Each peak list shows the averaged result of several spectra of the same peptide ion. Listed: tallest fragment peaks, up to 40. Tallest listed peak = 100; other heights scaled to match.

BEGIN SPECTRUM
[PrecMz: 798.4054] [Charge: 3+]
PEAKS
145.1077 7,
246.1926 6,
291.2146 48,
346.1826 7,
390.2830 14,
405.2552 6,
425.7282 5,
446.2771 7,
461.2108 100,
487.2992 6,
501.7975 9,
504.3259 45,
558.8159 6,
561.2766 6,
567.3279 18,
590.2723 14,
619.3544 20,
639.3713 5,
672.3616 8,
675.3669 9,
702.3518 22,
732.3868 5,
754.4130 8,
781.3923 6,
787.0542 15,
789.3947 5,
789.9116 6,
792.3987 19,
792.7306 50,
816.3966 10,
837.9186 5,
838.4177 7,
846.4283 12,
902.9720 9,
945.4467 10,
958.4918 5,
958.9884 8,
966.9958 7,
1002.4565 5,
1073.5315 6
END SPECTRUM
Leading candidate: (+144.10)-SNDQINNNSENQK(+144.10)DNVK(+144.10)
Certainty: 99%
Modifications: an iTRAQ 4-plex tag on the N-terminus, an iTRAQ 4-plex tag on K13 and an iTRAQ 4-plex tag on K17 | Molecular formula: C88[13C]9H161N30[15N]3O37 | Intensity explained: 83% | Backbone bonds with an ion: 13 of 16
Peaks accounted for: 291.2146 = y1; 390.2830 = y2; 504.3259 = y3; 619.3544 = y4; 446.2771 = y5^2; 567.3279 = y7^2; 675.3669 = y9^2; 732.3868 = y10^2; 846.4283 = y12^2; 902.9720 = y13^2; 966.9958 = y14^2; 346.1826 = b2; 461.2108 = b3; 702.3518 = b5; 816.3966 = b6; 945.4467 = b14^2; 1002.4565 = b15^2; 487.2992 = y3-17; 501.7975 = y6-17^2; 558.8159 = y7-17^2; 837.9186 = y12-17^2; 958.4918 = y14-17^2; 792.3987 = prec-18^3; 792.7306 = prec-17^3; 145.1077 = tag ion; 838.4177 = y12-17^2 13C; 958.9884 = y14-17^2 13C

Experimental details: Source species: Plasmodium falciparum. Method used for fragmentation: HCD.